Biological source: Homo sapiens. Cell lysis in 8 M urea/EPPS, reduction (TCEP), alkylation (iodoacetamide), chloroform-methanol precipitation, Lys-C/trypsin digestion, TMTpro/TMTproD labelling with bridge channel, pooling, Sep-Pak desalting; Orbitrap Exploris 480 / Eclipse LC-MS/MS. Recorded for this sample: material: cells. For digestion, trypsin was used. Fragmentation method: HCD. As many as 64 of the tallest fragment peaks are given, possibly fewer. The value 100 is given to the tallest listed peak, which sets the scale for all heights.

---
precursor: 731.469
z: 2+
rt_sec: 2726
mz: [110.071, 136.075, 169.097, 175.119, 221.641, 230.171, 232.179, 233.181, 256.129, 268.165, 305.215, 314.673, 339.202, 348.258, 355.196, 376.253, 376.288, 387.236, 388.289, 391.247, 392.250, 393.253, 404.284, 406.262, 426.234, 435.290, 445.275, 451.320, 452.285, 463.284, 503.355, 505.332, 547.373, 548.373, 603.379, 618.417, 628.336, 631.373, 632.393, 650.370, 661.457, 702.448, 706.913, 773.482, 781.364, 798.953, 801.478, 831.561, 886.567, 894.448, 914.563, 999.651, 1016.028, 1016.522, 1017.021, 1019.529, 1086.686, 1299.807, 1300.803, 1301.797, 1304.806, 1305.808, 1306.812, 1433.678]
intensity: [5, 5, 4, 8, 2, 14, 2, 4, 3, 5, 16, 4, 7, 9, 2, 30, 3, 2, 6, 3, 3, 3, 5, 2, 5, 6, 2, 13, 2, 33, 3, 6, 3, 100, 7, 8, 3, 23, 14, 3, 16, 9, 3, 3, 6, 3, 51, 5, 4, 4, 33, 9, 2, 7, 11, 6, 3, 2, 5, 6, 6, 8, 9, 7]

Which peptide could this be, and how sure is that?
[TMTpro]-ASPAVALPK[TMTpro]
How sure: secure

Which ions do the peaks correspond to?
548.373 (y2), 801.478 (b6), 463.284 (b2), 914.563 (b7), 376.253 (b1), 631.373 (b4), 661.457 (y3), 305.215 (tag ion), 451.320 (y1), 999.651 (y7), 348.258 (a1), 603.379 (a4), 339.202 (internal-PAVA), 435.290 (a2), 831.561 (y5), 268.165 (internal-PAV), 886.567 (a7), 169.097 (internal-PA), 773.482 (a6), 256.129 (internal-SPA), 1086.686 (y8), 445.275 (b2-H2O), 355.196 (internal-SPAV), 452.285 (internal-PAVAL)

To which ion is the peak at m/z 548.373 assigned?
Assignment for m/z 548.373: y2, i.e. the last 2 residues (PK), charge 1+.

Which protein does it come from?
Shugoshin 1 (SGO1, Q5FBB7), residues 467 to 475.